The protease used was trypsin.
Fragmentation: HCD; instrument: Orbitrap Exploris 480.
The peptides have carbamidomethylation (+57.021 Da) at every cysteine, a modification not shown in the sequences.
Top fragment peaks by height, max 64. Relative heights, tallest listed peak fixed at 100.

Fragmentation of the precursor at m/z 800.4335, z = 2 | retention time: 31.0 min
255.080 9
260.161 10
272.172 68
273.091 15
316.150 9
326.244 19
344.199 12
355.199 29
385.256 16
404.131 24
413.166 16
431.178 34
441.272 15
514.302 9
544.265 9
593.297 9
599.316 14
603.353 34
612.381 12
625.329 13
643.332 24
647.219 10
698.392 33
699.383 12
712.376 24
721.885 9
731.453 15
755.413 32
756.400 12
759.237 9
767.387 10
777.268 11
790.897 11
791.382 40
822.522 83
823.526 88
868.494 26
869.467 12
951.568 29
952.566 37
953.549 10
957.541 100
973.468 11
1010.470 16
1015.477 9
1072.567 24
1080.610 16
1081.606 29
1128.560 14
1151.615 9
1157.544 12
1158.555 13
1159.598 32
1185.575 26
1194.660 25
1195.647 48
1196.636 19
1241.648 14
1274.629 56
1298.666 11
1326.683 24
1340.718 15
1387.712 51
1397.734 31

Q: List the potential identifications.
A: VILDSDPEKPFVGLA [0.99]

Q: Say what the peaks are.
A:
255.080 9 ?
260.161 10 y3
272.172 68 ?
273.091 15 ?
316.150 9 internal-LDS
326.244 19 b3
344.199 12 internal-PFV
355.199 29 internal-PEK
385.256 16 ?
404.131 24 ?
413.166 16 ?
431.178 34 internal-LDSD
441.272 15 b4
514.302 9 internal-PFVGL
544.265 9 ?
593.297 9 ?
599.316 14 internal-PEKPF
603.353 34 y6
612.381 12 ?
625.329 13 ?
643.332 24 b6
647.219 10 ?
698.392 33 internal-PEKPFV
699.383 12 ?
712.376 24 ?
721.885 9 ?
731.453 15 y7
755.413 32 ?
756.400 12 ?
759.237 9 ?
767.387 10 ?
777.268 11 ?
790.897 11 ?
791.382 40 ?
822.522 83 ?
823.526 88 ?
868.494 26 ?
869.467 12 ?
951.568 29 ?
952.566 37 ?
953.549 10 ?
957.541 100 y9
973.468 11 ?
1010.470 16 ?
1015.477 9 ?
1072.567 24 y10
1080.610 16 ?
1081.606 29 ?
1128.560 14 ?
1151.615 9 ?
1157.544 12 ?
1158.555 13 ?
1159.598 32 y11
1185.575 26 ?
1194.660 25 ?
1195.647 48 ?
1196.636 19 ?
1241.648 14 b11
1274.629 56 y12
1298.666 11 ?
1326.683 24 ?
1340.718 15 b12
1387.712 51 y13
1397.734 31 b13